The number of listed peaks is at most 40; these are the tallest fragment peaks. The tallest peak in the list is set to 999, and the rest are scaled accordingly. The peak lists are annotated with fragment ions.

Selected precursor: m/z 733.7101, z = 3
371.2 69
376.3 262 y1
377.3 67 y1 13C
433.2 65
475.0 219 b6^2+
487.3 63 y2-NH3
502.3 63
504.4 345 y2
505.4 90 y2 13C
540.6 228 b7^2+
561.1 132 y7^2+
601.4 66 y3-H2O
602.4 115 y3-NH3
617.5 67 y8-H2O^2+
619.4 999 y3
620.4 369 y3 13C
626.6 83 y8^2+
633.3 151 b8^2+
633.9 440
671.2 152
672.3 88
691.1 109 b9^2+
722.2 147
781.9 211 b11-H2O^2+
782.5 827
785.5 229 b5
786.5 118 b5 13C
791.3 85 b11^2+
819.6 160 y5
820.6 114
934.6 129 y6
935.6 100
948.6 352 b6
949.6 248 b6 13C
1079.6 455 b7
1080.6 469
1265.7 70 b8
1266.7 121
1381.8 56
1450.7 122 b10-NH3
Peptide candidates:
#1 [+229.1629]-QQGELYMWDSIDQK[+229.1629] (firm, 99%)
PTMs: a TMT 6/10/11-plex tag on the N-terminus and a TMT 6/10/11-plex tag on K14
Monoisotopic mass: 2198.1083 Da
Error: +0.1 ppm
Share of listed intensity explained: 67%
Bond coverage: 8 of 13
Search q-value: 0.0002
From protein: 1-phosphatidylinositol 4,5-bisphosphate phosphodiesterase gamma-2 (PLCG2, P16885)
Organism: Homo sapiens
Measured neutral mass: 2198.108 Da
Residues the ladder does not order: Q1-L5, S10-I11

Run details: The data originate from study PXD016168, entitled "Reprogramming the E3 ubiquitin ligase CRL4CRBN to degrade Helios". Source species: Homo sapiens. Sample conditions: run type: fraction series; strain: Jurkat; material: cells; health: T-cell acute lymphoblastic leukemia cell line; time: 4 hours; tmt channels: vehicle (DMSO) x3, ALV1 1 µM, ALV2 1 µM; fraction: 23. Protease used: trypsin. The peptide ions were fragmented by CID; the mass spectrometer was Orbitrap Fusion Lumos. The fragment scans are low resolution (about ±0.5 m/z).